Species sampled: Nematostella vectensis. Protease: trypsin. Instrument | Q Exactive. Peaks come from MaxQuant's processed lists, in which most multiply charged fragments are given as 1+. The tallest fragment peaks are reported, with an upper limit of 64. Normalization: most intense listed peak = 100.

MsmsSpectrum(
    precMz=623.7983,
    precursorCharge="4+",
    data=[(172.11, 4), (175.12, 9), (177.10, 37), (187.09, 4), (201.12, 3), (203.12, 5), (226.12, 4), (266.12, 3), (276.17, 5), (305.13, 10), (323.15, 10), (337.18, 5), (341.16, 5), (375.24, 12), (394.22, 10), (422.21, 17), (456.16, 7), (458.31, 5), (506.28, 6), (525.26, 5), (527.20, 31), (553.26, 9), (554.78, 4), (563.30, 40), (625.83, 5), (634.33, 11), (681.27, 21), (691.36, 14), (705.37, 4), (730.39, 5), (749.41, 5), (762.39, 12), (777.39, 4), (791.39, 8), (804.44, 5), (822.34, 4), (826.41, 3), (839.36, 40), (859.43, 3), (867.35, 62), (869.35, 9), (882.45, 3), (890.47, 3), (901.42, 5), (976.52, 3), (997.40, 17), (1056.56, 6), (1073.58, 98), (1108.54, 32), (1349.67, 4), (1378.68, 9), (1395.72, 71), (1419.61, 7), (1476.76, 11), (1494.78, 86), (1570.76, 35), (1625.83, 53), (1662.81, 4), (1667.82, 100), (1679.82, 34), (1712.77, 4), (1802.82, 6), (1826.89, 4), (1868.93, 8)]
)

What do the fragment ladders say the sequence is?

Given a precursor m/z of 623.7983 and a charge of 4+, the neutral mass equals 2491.164 Da.

From the C-terminus, the y series, with water plus one proton (19.018) as its origin:
y1 175.12: +156.10 = R
y2 276.17: +101.05 = T
y3 375.24: +99.07 = V
y4 506.28: +131.04 = M
y5 563.30: +57.02 = G
y6 691.36: +128.06 = Q
y7 762.39: +71.03 = A
y9 976.52: +214.13 = a mass that would fit L/I + T
y10 1073.58: +97.06 = P
y? 1395.72: +322.14 = an open gap
y? 1494.78: +99.06 = V
y? 1625.83: +131.05 = M
y? 1868.93: +243.10 = a mass that would fit D + Q, or E + N, or G + W
What is left from the last y ion to MH+: 623.24 = an open gap

The b series is read from the N-terminus and starts from a proton (1.007):
b? 456.16: +455.15 = an open gap
b? 527.20: +71.04 = A
b? 681.27: +154.07 = a mass that would fit G + P
b? 867.35: +186.08 = W
b? 1419.61: +552.26 = an open gap

b 527.20 plus y 1868.93 differs from the neutral mass plus two protons by 97.05 = P
b 681.27 plus y 1868.93 differs from the neutral mass plus two protons by 57.02 = G

Putting the steps together: [gap 455.15]APGWMV[gap 322.14]P[gap 214.13]AQGMVTR. This is not a full sequence.

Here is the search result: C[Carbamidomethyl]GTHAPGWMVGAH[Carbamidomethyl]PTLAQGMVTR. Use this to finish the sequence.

C[Carbamidomethyl]GTH weighs 455.159, for the gap of 455.15.
GAH[Carbamidomethyl] weighs 322.139, for the gap of 322.14.
TL weighs 214.132, for the gap of 214.13.
Whole peptide: calculated 2491.167 Da, measured 2491.164.

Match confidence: fairly confident
Ions assigned:
175.12  y1
276.17  y2
375.24  y3
506.28  y4
563.30  y5
691.36  y6
762.39  y7
976.52  y9
1073.58  y10
634.33  y11++
1395.72  y13
1494.78  y14
1625.83  y15
1868.93  y17
456.16  b4
527.20  b5
681.27  b7
867.35  b8
1419.61  b13
901.42  b17++
337.18  y6-H2O++
1056.56  y10-NH3
1378.68  y13-NH3
1712.77  b16-H2O
839.36  a8
201.12  int VT
226.12  int APG
266.12  int AH[Carbamidomethyl]
323.15  int GAH[Carbamidomethyl]
341.16  int PGW
422.21  int VGAH[Carbamidomethyl]